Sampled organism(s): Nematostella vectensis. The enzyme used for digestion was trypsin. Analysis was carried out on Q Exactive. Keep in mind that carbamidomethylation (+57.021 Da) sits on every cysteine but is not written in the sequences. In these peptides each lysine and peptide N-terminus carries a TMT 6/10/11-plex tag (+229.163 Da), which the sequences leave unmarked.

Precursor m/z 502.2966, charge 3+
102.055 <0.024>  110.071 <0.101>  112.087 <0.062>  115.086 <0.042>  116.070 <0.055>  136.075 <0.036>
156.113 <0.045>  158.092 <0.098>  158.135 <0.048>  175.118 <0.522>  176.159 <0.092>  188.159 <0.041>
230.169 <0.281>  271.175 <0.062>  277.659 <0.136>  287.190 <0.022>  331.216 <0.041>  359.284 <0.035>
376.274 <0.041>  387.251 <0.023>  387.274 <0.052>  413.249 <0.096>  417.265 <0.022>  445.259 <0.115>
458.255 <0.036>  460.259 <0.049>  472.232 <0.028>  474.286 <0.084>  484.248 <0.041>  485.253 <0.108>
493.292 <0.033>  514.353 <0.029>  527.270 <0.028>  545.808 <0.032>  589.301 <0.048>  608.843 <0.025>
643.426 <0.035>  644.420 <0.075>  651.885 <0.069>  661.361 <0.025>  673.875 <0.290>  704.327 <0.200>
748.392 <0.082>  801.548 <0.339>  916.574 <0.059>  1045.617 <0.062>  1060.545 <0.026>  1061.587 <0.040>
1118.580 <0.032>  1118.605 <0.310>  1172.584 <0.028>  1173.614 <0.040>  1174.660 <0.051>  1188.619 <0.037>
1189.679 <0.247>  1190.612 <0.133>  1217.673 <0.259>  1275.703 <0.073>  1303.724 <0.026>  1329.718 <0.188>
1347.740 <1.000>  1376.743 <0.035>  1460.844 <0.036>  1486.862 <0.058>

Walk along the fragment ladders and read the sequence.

The precursor, m/z 502.2966 with charge state 3+, has neutral mass 1503.868 Da.

y-ion ladder, read starting at the C-terminus, from H2O plus a proton (19.018):
y1 175.118: +156.100 = R
y3 387.274: +212.156 = a mass that would fit L/I + V
y5 801.548: +414.274 = a mass that would fit G + K(+229.16)
y6 916.574: +115.026 = D
y7 1045.617: +129.043 = E
y8 1174.660: +129.043 = E
Last y -> MH+ (whole peptide): 330.22 = T with the terminal +229.16

The b ladder begins at 1.007 (a proton) and is read from the N-terminus:
b1 331.216: +330.209 = T with the terminal +229.16
b2 460.259: +129.043 = E
b3 589.301: +129.042 = E
b4 704.327: +115.026 = D
b5 1061.587: +357.260 = K(+229.16)
b6 1118.605: +57.018 = G
b7 1217.673: +99.068 = V
Beyond the last b ion, up to the whole peptide (MH+, less water): 269.19 = a mass that would fit L/I + R

b 1217.673 plus y 175.118 differs from the neutral mass plus two protons by 113.09 = L/I

Record: peptide TEEDKGVIR, matched; mass 1503.866 Da, calculated. Telling L from I takes more than these masses.

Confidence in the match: 99%
Identified fragments:
m/z 175.118: y1+
m/z 387.274: y3+
m/z 801.548: y5+
m/z 916.574: y6+
m/z 1045.617: y7+
m/z 1174.660: y8+
m/z 331.216: b1+
m/z 460.259: b2+
m/z 589.301: b3+
m/z 704.327: b4+
m/z 1061.587: b5+
m/z 1118.605: b6+
m/z 1217.673: b7+
m/z 158.092: y1-NH3+
m/z 271.175: y2-NH3+
m/z 1189.679: a7+
m/z 514.353: int. KGV
m/z 102.055: immonium E
m/z 112.087: immonium R-NH3
m/z 230.169: tag ion